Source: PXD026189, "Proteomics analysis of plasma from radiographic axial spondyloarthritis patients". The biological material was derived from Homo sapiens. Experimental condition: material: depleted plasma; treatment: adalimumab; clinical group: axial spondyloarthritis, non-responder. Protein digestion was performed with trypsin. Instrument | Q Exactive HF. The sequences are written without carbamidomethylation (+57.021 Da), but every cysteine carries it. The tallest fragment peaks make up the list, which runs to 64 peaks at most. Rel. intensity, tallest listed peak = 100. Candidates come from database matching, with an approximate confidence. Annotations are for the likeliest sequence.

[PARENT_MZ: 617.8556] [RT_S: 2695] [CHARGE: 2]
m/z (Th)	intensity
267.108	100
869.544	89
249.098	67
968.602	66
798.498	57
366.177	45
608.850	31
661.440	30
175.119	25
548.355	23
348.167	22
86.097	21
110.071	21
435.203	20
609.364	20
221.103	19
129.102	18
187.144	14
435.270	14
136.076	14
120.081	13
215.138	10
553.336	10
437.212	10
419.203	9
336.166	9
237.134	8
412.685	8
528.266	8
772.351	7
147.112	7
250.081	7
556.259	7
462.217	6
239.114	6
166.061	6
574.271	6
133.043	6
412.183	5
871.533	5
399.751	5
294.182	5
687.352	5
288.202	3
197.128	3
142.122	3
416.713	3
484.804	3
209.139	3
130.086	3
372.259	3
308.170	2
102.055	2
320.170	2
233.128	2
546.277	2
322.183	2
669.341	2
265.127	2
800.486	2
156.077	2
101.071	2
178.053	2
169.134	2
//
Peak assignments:
ion	m/z
y1	175.12
y2	288.20
y3	435.27
y4	548.36
y5	661.44
y6	798.50
y6 2+	399.75
y8	968.60
y8 2+	484.80
y9 2+	553.34
b2	267.11
b3	366.18
b4	437.21
b5	574.27
b6	687.35
b2-H2O	249.10
b3-H2O	348.17
b4-H2O	419.20
b5-H2O	556.26
b6-H2O	669.34
a1	102.06
a2	239.11
a5	546.28
parent-H2O 2+	608.85
internal-HV-CO	209.14
internal-HV	237.13
internal-HVA	308.17
immonium L/I	86.10
immonium H	110.07
immonium F	120.08
Call: EHVAHLLFLR
Posterior probability: 0.99
PTMs: none
Chemical formula: C58H91N17O13
Calculated mass: 1233.6982 Da
Explained intensity: 66%
Cleavages seen: 9 of 9
Protein: Alpha-1-acid glycoprotein 2 (ORM2, P19652)
Protein's organism: Homo sapiens
Measured neutral mass: 1233.697 Da
Residues whose order the peaks leave open: none